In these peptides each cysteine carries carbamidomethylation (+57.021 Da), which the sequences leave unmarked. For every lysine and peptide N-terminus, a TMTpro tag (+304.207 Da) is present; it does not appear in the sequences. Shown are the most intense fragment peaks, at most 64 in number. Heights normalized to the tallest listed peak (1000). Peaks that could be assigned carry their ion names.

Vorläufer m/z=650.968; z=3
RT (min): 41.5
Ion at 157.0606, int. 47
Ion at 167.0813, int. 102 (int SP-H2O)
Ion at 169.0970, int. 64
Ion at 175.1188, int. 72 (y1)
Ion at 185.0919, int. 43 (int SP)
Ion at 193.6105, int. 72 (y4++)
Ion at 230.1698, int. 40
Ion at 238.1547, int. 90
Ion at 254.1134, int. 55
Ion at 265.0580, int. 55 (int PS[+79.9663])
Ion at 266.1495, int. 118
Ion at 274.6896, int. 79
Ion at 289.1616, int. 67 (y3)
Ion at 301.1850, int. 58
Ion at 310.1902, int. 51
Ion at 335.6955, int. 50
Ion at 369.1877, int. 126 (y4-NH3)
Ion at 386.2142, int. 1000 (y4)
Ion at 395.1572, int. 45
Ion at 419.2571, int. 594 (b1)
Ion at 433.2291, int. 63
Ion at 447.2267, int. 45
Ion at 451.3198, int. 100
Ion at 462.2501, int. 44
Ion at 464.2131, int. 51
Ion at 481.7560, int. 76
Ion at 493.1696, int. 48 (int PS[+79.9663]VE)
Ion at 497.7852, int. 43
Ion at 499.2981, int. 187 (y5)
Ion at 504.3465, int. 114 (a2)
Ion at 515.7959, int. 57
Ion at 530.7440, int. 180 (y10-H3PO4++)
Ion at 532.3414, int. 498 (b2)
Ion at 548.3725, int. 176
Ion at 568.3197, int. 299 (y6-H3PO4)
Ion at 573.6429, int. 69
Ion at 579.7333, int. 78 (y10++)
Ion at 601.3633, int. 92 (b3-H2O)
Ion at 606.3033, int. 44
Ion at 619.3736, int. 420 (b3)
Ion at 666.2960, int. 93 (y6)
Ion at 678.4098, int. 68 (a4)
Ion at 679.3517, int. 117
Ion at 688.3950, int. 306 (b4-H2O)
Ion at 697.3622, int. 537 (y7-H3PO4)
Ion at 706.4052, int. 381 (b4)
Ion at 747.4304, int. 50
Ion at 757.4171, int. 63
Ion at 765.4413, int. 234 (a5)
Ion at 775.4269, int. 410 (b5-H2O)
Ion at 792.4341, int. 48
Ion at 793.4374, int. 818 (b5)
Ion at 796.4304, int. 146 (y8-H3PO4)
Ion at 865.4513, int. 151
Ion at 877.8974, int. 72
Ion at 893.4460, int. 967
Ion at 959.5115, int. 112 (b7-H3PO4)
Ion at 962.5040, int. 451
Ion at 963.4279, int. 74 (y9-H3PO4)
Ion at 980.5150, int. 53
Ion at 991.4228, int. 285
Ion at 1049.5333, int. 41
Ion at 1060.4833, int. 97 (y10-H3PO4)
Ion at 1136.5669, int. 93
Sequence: NISSSPS[+79.9663]VES[+79.9663]LPGGR 0.99
PTMs: phosphorylation on S7 and phosphorylation on S10 | Matched intensity: 66% | Bonds covered: 10 of 14 | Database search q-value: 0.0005 | Organism: Homo sapiens | Neutral mass: 1949.882 Da

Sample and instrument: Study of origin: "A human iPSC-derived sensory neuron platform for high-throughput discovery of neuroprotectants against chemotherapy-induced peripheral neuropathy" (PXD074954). The biological material was derived from Homo sapiens. Conditions of this sample: run type: fraction series; extract: Fe-NTA phosphopeptide enrichment; fraction: 19. Cleavage enzyme: trypsin. Instrument: Orbitrap Ascend; fragmentation: HCD.